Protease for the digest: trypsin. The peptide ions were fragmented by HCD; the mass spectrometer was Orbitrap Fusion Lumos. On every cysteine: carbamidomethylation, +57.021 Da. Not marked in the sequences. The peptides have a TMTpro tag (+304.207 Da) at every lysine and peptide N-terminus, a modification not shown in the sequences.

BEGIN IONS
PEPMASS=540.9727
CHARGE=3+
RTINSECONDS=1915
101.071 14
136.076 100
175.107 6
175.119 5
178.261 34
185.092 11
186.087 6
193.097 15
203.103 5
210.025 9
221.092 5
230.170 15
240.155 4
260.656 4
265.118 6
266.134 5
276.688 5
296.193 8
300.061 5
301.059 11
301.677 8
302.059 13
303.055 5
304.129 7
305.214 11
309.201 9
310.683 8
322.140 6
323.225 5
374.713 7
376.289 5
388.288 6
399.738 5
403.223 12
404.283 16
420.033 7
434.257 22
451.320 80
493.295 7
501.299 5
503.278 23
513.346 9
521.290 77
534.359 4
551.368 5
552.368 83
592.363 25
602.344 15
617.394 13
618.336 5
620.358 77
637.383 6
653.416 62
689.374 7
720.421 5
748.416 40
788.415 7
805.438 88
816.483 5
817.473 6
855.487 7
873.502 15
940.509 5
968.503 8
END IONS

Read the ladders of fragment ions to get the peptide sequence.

With a charge of 3+, the precursor at m/z 540.9727 amounts to 1619.896 Da as a neutral molecule.

y series, read from the C-terminus, beginning at water plus a proton (19.018):
y1 451.320: +432.302 = K(+304.21)
y2 552.368: +101.048 = T
y3 653.416: +101.048 = T
y4 816.483: +163.067 = Y
y5 873.502: +57.019 = G
Step from the last y ion to MH+: 747.40 = an open gap

b ladder as read from the N-terminus, with a proton (1.007) as the base:
b1 434.257: +433.250 = E with the terminal +304.21
b2 521.290: +87.033 = S
b3 620.358: +99.068 = V
b4 748.416: +128.058 = Q
b5 805.438: +57.022 = G
b6 968.503: +163.065 = Y
Subtracting water and the last b ion from MH+: 634.39 = an open gap

With a calculated mass of 1619.902 Da, ESVQGYTTK is the matched peptide.

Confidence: 90%
Peak identities:
136.076 → Imm-Y
805.438 → b5
552.368 → y2
451.320 → y1
620.358 → b3
521.290 → b2
653.416 → y3
748.416 → b4
592.363 → a3
503.278 → b2-H2O
434.257 → b1
602.344 → b3-H2O
193.097 → int(GY-CO)
873.502 → y5
101.071 → Imm-Q
185.092 → int(TT-H2O)
305.214 → tag ion
968.503 → b6
304.129 → int(GYT-H2O)
855.487 → y5-H2O
788.415 → b5-NH3
493.295 → a2
186.087 → int(QG)
175.107 → int(TT-CO)
265.118 → int(YT)
322.140 → int(GYT)
940.509 → a6
720.421 → a4
276.688 → y2++
399.738 → y4-H2O++
221.092 → int(GY)
816.483 → y4
203.103 → int(TT)
534.359 → y2-H2O